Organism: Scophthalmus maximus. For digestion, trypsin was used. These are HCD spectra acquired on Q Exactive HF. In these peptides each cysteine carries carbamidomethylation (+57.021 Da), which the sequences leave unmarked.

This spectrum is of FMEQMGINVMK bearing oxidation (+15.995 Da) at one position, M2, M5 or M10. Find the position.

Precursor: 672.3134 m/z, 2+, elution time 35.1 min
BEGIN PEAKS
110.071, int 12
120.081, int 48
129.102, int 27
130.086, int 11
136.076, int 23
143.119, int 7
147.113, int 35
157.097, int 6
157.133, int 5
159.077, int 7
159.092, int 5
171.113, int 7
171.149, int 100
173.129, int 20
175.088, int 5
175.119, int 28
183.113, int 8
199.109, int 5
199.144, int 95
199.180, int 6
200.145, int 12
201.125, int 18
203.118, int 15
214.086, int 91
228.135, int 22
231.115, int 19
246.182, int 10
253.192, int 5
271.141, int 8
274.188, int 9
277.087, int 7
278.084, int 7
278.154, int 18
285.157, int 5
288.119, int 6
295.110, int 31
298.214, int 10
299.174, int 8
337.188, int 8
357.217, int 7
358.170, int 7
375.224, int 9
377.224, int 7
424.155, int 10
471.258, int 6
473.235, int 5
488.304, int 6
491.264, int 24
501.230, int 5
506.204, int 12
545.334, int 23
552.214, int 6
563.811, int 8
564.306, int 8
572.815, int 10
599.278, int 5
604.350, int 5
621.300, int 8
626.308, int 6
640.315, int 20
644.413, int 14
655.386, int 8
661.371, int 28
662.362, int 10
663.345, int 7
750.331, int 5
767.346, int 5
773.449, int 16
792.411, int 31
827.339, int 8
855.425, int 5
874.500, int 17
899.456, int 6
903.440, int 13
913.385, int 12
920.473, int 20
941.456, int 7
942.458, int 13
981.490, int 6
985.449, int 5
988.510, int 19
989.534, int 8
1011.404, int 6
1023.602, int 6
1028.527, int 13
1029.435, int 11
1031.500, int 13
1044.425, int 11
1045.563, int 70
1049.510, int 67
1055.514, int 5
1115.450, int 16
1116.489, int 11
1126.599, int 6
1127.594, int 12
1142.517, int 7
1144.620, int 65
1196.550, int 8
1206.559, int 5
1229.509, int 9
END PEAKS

b2 at 295.110, y7 at 792.411 and y9 at 1049.510: consistent with M2, not with M5. Supporting ion data: b2 at 295.110, y7 at 792.411 and y9 at 1049.510. Fit: M2, not M10. Localized to M2: FM[+15.9949]EQMGINVMK.

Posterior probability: 0.99
Peak identities: y9 1049.51; imm. F 120.08; y1 147.11; b2 295.11; y7 792.41; y6 661.37; y1-H2O 129.10; y4 491.26; precursor-CH4SO^2+ 640.32; y8 920.47; b2-CH4SO 231.12; y2 278.15; y8-NH3 903.44; y9-H2O 1031.50; y1-NH3 130.09; b3 424.16; y10 1196.55; y3 377.22; b4 552.21; y5 604.35; internal-GIN 285.16
Probable co-eluting peptide: VVVGNTEVGIEVK (2+), giving b2 199.14; y2 246.18; b3 298.21; y3 375.22; y5 545.33; y11 1144.62